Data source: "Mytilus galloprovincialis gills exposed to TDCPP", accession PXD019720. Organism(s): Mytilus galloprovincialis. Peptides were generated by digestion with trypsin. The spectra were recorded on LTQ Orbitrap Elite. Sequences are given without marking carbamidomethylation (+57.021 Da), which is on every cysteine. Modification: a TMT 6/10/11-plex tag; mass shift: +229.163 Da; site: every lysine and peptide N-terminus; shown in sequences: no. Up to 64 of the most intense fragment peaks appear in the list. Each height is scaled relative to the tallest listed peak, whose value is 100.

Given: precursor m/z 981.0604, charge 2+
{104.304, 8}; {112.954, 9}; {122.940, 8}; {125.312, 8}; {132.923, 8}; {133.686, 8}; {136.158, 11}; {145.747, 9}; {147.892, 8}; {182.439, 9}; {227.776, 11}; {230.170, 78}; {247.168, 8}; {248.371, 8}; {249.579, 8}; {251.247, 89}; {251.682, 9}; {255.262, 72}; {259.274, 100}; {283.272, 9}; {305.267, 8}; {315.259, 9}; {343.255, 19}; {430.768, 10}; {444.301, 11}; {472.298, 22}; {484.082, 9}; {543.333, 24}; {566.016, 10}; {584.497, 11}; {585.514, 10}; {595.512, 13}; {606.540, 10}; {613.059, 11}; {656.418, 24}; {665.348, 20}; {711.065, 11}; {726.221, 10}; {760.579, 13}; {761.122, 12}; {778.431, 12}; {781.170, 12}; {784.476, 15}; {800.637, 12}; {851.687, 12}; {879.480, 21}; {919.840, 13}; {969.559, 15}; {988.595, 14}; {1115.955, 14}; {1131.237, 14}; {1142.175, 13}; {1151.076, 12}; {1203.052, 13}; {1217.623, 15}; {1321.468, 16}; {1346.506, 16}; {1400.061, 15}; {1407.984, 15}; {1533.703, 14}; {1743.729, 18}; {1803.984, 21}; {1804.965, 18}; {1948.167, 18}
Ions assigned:
mz,ion
230.170,tag ion
656.418,b4
543.333,b3
472.298,b2
879.480,y5
665.348,y3
343.255,b1
784.476,b5
969.559,b7
778.431,y4
444.301,a2
315.259,a1
Best candidate: LEALQGQLTLCEK, probability 50%; LEAIQGQLTLCEK, probability 50%
Measured neutral mass: 1960.106 Da